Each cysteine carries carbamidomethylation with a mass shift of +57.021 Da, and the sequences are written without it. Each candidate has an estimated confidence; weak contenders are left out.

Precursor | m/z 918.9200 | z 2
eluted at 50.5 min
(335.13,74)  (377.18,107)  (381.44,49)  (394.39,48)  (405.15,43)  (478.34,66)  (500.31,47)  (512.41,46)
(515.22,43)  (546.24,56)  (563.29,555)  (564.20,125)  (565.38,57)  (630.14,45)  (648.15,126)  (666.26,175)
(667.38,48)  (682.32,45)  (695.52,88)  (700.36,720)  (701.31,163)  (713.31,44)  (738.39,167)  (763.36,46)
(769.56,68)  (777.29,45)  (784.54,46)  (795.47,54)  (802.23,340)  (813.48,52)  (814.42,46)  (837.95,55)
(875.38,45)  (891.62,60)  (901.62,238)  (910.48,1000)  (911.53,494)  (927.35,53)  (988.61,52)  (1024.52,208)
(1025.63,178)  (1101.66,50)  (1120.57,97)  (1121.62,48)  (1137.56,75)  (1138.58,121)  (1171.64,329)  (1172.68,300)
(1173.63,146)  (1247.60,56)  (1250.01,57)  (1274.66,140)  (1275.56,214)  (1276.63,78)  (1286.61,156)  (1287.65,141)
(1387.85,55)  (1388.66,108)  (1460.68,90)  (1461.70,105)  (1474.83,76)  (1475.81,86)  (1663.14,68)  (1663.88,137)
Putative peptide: YAGASTDFNPIHWSDR
Assignment confidence: 0.99
Modified residues: none | Calculated monoisotopic mass: 1835.8227 Da | Mass error: +1.5 ppm | Matched intensity: 50% | Cleavages seen: 9 of 15 | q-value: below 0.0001 | Observed mass: 1835.825 Da
Identified fragments: 335.13 is a4 | 377.18 is y3 | 546.24 is y4-NH3 | 563.29 is y4 | 564.20 is y4 13C | 648.15 is b7-H2O | 666.26 is b7 | 667.38 is b7 13C | 682.32 is y5-H2O | 700.36 is y5 | 701.31 is y5 13C | 802.23 is y14 2+ | 927.35 is b9 | 1024.52 is y8 | 1120.57 is b11-NH3 | 1121.62 is b11-NH3 13C | 1137.56 is b11 | 1171.64 is y9 | 1172.68 is y9 13C | 1274.66 is b12 | 1286.61 is y10 | 1287.65 is y10 13C | 1460.68 is b13 | 1474.83 is y12 | 1475.81 is y12 13C

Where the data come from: Source species: Cutibacterium granulosum DSM 20700. Proteins were subjected to digestion with trypsin. The measurements used Orbitrap Fusion Lumos as the mass spectrometer and CID for fragmentation. Expect fragment mass errors of up to 0.5 m/z.